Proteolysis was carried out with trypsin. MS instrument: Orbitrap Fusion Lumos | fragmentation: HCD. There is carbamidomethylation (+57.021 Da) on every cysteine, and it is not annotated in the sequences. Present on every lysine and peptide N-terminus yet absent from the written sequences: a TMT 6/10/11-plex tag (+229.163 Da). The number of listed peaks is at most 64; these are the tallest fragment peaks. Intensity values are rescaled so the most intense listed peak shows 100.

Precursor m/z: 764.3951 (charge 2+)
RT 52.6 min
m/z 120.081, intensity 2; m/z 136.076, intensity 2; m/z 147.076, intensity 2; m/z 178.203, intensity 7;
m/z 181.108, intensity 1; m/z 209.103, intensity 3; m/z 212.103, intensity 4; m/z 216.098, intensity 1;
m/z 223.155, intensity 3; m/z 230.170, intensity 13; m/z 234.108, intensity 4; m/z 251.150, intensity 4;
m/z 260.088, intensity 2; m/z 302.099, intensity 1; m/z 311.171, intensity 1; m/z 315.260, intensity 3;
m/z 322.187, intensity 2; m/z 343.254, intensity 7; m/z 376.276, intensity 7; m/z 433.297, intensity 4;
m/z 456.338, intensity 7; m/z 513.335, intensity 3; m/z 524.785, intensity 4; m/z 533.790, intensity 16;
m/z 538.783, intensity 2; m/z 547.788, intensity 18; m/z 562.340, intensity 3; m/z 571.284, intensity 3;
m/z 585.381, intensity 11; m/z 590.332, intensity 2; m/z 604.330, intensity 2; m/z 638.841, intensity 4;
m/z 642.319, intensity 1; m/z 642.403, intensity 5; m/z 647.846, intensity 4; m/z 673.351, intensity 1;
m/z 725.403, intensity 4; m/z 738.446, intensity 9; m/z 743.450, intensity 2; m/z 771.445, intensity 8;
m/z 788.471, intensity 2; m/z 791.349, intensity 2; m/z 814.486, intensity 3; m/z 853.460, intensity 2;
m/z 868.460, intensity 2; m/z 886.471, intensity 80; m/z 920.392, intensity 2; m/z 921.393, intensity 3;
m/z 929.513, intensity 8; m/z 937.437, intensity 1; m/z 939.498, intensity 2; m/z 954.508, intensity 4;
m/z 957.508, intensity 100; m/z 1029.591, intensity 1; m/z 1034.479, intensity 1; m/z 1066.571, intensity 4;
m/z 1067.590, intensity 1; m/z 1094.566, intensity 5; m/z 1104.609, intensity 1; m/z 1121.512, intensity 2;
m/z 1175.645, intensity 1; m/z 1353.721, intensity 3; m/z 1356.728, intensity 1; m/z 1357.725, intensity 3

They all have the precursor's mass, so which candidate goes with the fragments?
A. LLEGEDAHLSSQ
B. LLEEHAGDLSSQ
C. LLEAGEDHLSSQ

Result: A, LLEGEDAHLSSQ. Matching the b and y ions to the spectrum gives 15 for A, 9 for B and 11 for C.

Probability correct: 0.99
Marked peaks: 147.08 y1 +Q | 234.11 y2 +S | 571.28 y5 +HLS | 642.32 y6 +A | 343.25 b1 +L | 456.34 b2 +L | 585.38 b3 +E | 642.40 b4 +G | 771.45 b5 +E | 886.47 b6 +D | 957.51 b7 +A | 1094.57 b8 +H | 547.79 b8++ | 604.33 b9++ +L | 647.85 b10++ +S | 216.10 y2-H2O | 868.46 b6-H2O | 939.50 b7-H2O | 538.78 b8-H2O++ | 638.84 b10-H2O++ | 315.26 a1 | 743.45 a5 | 929.51 a7 | 1066.57 a8 | 181.11 AH-CO internal | 209.10 AH internal | 223.16 HL-CO internal | 251.15 HL internal | 302.10 GED internal | 322.19 AHL internal | 230.17 intact tag